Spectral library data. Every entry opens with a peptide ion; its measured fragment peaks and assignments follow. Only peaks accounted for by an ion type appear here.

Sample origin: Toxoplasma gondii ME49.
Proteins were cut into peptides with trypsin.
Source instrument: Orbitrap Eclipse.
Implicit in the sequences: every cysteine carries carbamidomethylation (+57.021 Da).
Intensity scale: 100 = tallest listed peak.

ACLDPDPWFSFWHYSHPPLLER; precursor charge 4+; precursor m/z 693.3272
```text
120.081 15% (immonium F)
159.091 19% (immonium W)
175.119 11% (y1)
185.092 18% (int DP-CO)
204.080 22% (a2)
213.087 39% (int DP)
232.075 75% (b2)
256.144 16% (int PW-CO)
284.139 21% (int PW)
328.115 13% (int DPD)
362.722 32% (y6²⁺)
389.150 16% (int CLD)
460.187 12% (b4)
624.828 21% (y10²⁺)
627.383 19% (y5)
700.349 82% (y16³⁺)
717.869 15% (y11²⁺)
724.436 91% (y6)
771.042 14% (y18³⁺)
791.403 16% (y12²⁺)
834.919 59% (y13²⁺)
861.494 15% (y7)
908.453 90% (y14²⁺)
948.526 27% (y8)
1001.491 43% (y15²⁺)
1050.017 100% (y16²⁺)
1107.533 16% (y17²⁺)
1111.582 34% (y9)
1156.058 11% (y18²⁺)
1248.648 18% (y10)
```
Assignment confidence: 99%